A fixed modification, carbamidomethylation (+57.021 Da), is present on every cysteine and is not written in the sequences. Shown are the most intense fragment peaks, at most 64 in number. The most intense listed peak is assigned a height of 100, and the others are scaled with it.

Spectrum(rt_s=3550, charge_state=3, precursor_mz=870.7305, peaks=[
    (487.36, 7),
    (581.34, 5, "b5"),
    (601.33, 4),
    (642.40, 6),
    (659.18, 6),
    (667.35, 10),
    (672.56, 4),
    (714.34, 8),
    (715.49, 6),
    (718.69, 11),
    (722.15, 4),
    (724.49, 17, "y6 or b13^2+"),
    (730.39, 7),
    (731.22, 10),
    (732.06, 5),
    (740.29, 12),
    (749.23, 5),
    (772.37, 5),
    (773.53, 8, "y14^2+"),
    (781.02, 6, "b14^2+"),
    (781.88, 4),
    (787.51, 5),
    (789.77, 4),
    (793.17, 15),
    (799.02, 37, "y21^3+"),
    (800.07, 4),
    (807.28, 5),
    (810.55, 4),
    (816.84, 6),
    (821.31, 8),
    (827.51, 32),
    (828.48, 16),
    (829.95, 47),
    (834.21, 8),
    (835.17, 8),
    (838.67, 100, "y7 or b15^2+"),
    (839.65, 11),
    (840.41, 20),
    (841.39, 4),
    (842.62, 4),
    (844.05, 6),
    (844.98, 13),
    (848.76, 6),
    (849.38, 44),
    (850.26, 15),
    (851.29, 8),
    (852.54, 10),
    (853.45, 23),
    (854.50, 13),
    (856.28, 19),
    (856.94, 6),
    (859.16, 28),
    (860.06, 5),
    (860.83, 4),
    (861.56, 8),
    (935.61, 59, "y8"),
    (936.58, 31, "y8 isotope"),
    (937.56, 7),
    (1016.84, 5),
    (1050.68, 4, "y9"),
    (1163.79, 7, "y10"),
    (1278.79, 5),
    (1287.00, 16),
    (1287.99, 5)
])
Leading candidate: TDLNHENLKGGDDLDPNYVLSSR with a calcium ion in place of two protons (+37.947 Da) (unlocalised) (tentative)
Measured neutral mass: 2609.170 Da

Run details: The analysed material came from Mus musculus. Proteins were cut into peptides with trypsin. Recorded on LTQ Orbitrap Elite. MS2 resolution: low (0.5 m/z tolerance).